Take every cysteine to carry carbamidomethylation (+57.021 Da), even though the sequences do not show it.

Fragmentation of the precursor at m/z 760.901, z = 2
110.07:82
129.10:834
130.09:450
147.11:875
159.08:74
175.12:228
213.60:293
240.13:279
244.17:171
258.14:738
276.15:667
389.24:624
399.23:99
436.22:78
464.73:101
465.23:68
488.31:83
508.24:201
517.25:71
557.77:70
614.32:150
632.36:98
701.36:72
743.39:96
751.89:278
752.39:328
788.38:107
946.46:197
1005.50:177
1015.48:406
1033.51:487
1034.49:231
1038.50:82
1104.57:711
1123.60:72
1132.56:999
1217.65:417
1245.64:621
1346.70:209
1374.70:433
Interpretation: RLESQSSTGSVLEK (secure, 99%)
Modifications: none
Theoretical neutral mass: 1519.7842 Da
Protein match: Uncharacterized protein (DPMN_088340, A0A9D4QX75)
Measured neutral mass: 1519.787 Da
Residues whose order the peaks leave open: R1-E3, S4-Q5
Ion assignments:
110.07:82 [unassigned]
129.10:834 [y1-H2O]
130.09:450 [y1-NH3]
147.11:875 [y1]
159.08:74 [int TG]
175.12:228 [unassigned]
213.60:293 [unassigned]
240.13:279 [unassigned]
244.17:171 [unassigned]
258.14:738 [y2-H2O]
276.15:667 [y2]
389.24:624 [y3]
399.23:99 [b3]
436.22:78 [b8-H2O^2+]
464.73:101 [b9-H2O^2+]
465.23:68 [unassigned]
488.31:83 [y4]
508.24:201 [b10-H2O^2+]
517.25:71 [b10^2+]
557.77:70 [b11-H2O^2+]
614.32:150 [b5]
632.36:98 [y6]
701.36:72 [b6]
743.39:96 [unassigned]
751.89:278 [precursor-H2O^2+]
752.39:328 [precursor-NH3^2+]
788.38:107 [b7]
946.46:197 [b9]
1005.50:177 [unassigned]
1015.48:406 [b10-H2O]
1033.51:487 [unassigned]
1034.49:231 [unassigned]
1038.50:82 [unassigned]
1104.57:711 [a11]
1123.60:72 [unassigned]
1132.56:999 [b11]
1217.65:417 [a12]
1245.64:621 [b12]
1346.70:209 [a13]
1374.70:433 [b13]

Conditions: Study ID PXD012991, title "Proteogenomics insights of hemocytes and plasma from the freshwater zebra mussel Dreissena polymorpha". The sample material stems from Dreissena polymorpha. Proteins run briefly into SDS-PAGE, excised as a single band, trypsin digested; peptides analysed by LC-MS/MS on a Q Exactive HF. Digestion was done with trypsin.